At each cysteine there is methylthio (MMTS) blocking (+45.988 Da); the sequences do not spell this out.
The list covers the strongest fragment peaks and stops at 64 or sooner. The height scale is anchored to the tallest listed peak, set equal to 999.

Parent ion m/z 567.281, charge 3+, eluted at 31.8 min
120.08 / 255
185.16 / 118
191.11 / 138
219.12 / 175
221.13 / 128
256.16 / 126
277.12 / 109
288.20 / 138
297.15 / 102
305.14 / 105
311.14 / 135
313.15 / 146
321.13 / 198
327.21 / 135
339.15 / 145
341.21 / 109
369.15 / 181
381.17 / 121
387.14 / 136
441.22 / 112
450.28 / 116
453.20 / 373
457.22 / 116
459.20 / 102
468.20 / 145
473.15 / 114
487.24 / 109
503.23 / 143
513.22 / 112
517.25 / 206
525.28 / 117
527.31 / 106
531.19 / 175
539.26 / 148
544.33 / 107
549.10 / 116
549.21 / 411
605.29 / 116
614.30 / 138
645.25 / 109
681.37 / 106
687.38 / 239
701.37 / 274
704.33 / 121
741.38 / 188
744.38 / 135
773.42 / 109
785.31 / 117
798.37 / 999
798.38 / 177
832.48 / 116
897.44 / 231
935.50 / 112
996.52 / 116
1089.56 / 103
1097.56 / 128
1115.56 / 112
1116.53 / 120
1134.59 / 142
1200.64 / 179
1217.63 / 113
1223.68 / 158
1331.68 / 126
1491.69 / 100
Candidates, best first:
- AFEEAGVVVPSSHNEK, 90%
Elemental formula: C74H114N20O26 | Explained intensity: 27% | Bond coverage: 6 of 15 | Observed mass: 1698.821 Da | Order not fixed by the main ion series: A1-F2, A5-V7, P10-S11, S12-K16
Explained peaks: y5 614.30, y7 798.37, y8 897.44, y9 996.52, y12 1223.68, y14²⁺ 741.38, b2 219.12, b7 704.33, y11-H2O 1134.59, a2 191.11, internal-AGVV 327.21, immonium F 120.08

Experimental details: The protein sample was treated with trypsin for digestion. Run on TripleTOF 5600.